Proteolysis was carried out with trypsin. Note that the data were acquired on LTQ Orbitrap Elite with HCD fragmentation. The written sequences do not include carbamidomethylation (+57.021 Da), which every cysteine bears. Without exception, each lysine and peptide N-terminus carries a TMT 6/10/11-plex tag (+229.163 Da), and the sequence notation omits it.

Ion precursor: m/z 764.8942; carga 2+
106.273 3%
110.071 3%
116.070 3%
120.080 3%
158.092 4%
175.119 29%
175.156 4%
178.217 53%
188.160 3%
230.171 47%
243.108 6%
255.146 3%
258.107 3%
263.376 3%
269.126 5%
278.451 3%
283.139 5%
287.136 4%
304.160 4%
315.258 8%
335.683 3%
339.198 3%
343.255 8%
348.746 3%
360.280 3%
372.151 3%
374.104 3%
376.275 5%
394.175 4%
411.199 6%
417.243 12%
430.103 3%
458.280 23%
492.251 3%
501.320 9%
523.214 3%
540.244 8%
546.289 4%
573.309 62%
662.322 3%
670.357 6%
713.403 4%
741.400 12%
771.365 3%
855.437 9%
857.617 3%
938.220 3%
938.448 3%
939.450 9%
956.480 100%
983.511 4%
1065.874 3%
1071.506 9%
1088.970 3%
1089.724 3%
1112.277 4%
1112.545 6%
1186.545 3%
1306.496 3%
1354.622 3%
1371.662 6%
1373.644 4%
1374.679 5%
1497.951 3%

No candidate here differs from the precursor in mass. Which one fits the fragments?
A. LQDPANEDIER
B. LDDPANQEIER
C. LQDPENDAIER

Candidate B. Tally of matched b and y ions: 6 for A, 15 for B and 6 for C.

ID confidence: 0.99
Peak labels:
158.092 y1-NH3
175.119 y1
230.171 tag ion
243.108 int NQ
258.107 int QE
283.139 int PAN
287.136 y2-NH3
304.160 y2
315.258 a1
343.255 b1
372.151 int NQE
411.199 int PANQ
417.243 y3
458.280 b2
540.244 int PANQE
546.289 y4
573.309 b3
670.357 b4
713.403 a5
741.400 b5
771.365 y6-NH3
855.437 b6
939.450 y8-NH3
956.480 y8
983.511 b7
1071.506 y9
1112.545 b8
1186.545 y10